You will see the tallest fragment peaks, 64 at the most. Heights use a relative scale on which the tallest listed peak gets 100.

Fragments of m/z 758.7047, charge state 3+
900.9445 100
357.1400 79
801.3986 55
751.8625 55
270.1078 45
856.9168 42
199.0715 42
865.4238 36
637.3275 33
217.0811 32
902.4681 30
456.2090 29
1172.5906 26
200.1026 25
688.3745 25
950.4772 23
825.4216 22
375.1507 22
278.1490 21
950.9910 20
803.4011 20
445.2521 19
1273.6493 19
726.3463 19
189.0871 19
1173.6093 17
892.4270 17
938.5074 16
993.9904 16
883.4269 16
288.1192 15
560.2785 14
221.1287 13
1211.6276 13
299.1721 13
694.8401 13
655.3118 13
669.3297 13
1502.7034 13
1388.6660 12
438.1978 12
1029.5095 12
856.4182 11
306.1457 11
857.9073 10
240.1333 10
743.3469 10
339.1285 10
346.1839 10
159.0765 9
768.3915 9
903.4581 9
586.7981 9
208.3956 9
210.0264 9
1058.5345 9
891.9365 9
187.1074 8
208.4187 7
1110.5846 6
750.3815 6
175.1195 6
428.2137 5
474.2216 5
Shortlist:
  DTASVAQVNDTGGGVVDKDVNGR | secure
Modified residues: none | Molecular formula: C91H152N30O38 | Theoretical neutral mass: 2273.0884 Da | Mass error: +1.7 ppm | Bond coverage: 17 of 22 | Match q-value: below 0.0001 | Species: Amycolatopsis mediterranei | Order not fixed by the main ion series: D1-T2, G12-V15, N21-G22
Explained peaks:
ion	m/z
internal AS	159.08
y1	175.12
internal SV	187.11
a2	189.09
b2-H2O	199.07
internal AQ	200.10
b2	217.08
b3-H2O	270.11
b3	288.12
internal VAQ	299.17
y3	346.18
b4-H2O	357.14
b4	375.15
y4	445.25
b5-H2O	456.21
b5	474.22
y5	560.28
y12^2+	586.80
y13^2+	637.33
b7-H2O	655.31
y6	688.37
y14^2+	694.84
y15-NH3^2+	743.35
y15^2+	751.86
y16^2+	801.40
y7	803.40
y17-H2O^2+	856.42
y17-NH3^2+	856.92
b18^2+	857.91
y17^2+	865.42
y18-H2O^2+	891.94
y18-NH3^2+	892.43
y18^2+	900.94
y8	902.47
y19^2+	950.48
y20^2+	993.99
y21^2+	1029.51
y12	1172.59
y13	1273.65
y14	1388.67
y15	1502.70

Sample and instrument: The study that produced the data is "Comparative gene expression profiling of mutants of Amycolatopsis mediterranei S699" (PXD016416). Species: Amycolatopsis mediterranei S699. Conditions of this sample: material: cells. Enzyme: trypsin. These spectra were measured on Q Exactive.